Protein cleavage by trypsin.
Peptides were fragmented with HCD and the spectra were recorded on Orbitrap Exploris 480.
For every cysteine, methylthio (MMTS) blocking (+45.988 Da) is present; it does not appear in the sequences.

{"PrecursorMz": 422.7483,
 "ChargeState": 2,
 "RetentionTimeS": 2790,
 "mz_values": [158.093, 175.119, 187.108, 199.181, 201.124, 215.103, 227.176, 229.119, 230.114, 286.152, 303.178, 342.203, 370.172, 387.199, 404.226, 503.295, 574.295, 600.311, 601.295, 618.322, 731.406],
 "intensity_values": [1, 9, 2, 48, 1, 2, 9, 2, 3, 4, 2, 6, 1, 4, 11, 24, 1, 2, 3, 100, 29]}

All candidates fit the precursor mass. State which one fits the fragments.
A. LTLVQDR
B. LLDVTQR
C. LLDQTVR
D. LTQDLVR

The answer is B, LLDVTQR. For the b and y ions, the match counts are 2 for A, 8 for B, 6 for C and 2 for D.

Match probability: 0.99
Labelled peaks:
y1-NH3	158.093
y1	175.119
DV-CO internal	187.108
a2	199.181
VT internal	201.124
DV internal	215.103
b2	227.176
LD internal	229.119
TQ internal	230.114
y2-NH3	286.152
y2	303.178
b3	342.203
y3-NH3	387.199
y3	404.226
y4	503.295
y5-H2O	600.311
y5-NH3	601.295
y5	618.322
y6	731.406